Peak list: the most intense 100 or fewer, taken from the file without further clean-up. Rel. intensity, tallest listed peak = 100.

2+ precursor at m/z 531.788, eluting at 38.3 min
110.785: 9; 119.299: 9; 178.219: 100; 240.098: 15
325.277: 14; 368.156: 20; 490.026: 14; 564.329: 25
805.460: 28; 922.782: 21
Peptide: EQQLFK(gg)R
Match confidence: highly likely
PTMs: a diglycine remnant of ubiquitin on K6; Formula: C46H75N15O14; Explained intensity: 34%; Backbone bonds with an ion: 2 of 6; Protein match: Importin subunit alpha-7 (KPNA6, O60684); Location: 44-50; Neutral mass: 1061.561 Da; Order not shown by the fragments: E1-Q2, Q3-L4, F5-R7
Explained peaks: 805.460 y5+; 564.329 y3+; 368.156 b3-H2O+; 240.098 b2-H2O+

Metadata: Species of origin: Homo sapiens. Digestion: trypsin. These are HCD spectra acquired on Orbitrap Fusion Lumos.